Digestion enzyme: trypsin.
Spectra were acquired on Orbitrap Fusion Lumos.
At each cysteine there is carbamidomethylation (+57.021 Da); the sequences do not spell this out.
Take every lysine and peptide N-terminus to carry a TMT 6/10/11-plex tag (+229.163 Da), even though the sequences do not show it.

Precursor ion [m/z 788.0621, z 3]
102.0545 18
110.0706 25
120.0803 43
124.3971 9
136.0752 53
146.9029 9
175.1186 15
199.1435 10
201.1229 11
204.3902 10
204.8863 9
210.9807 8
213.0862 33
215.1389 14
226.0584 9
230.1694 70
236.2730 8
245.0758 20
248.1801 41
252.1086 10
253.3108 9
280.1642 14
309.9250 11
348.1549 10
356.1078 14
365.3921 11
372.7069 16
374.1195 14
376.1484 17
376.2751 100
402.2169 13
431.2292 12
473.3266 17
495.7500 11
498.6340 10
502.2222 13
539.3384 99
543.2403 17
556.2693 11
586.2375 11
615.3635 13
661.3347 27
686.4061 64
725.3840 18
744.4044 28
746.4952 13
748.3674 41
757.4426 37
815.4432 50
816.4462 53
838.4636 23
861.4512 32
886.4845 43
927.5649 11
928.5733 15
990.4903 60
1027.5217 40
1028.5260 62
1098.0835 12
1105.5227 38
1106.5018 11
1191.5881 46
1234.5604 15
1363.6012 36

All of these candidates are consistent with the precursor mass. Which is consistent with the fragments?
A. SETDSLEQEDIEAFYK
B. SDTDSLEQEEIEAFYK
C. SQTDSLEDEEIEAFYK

The answer is C. Matched b and y ion counts: 6 for A, 8 for B and 12 for C.

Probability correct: 99%
Identified fragments: imm(E) = 102.0545 | imm(F) = 120.0803 | imm(Y) = 136.0752 | int(SL) = 201.1229 | tag ion = 230.1694 | int(ED) = 245.0758 | int(EAF) = 348.1549 | int(EDE-H2O) = 356.1078 | int(EDE) = 374.1195 | y_1 = 376.2751 | y_2 = 539.3384 | b_4 = 661.3347 | y_3 = 686.4061 | b_5 = 748.3674 | y_4 = 757.4426 | b_6 = 861.4512 | y_5 = 886.4845 | b_7 = 990.4903 | b_8 = 1105.5227 | b_9 = 1234.5604 | b_10 = 1363.6012